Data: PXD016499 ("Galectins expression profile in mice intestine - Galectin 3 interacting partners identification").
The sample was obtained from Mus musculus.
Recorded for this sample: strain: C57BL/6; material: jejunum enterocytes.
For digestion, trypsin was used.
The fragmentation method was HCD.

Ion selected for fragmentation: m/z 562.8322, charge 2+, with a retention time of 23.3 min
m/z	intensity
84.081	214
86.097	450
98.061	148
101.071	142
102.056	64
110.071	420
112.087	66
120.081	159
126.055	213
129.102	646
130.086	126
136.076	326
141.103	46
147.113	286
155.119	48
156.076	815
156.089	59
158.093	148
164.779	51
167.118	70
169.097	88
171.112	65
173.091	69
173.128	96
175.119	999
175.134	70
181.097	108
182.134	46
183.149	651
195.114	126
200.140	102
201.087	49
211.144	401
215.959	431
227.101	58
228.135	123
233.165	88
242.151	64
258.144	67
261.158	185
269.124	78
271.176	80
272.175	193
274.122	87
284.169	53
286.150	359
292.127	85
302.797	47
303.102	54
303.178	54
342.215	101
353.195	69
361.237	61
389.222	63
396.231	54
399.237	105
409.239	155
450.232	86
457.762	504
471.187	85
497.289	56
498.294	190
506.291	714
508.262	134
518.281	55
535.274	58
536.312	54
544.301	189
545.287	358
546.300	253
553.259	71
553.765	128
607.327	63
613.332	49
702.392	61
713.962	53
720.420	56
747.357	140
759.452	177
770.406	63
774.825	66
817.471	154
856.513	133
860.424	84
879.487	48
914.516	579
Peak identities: y1 +H at 156.076 | y2 +K at 284.169 | y4 +HS at 508.262 | y5 +V at 607.327 | y6 +L at 720.420 | y7 +P at 817.471 | y7++ at 409.239 | y8 +P at 914.516 | y8++ at 457.762 | y9++ +P at 506.291 | b2 +IP at 211.144 | y3-H2O at 353.195 | y6-H2O at 702.392 | y9-H2O++ at 497.289 | a2 at 183.149 | imm. K-NH3 at 84.081 | imm. L/I at 86.097 | imm. H at 110.071
Candidate peptides:
1. IPPPLVHSKH (confident)
Modified residues: none
Monoisotopic mass: 1123.6502 Da
Precursor mass error: -0.3 ppm
Intensity explained: 38%
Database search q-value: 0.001
Order taken from the database: H7-S8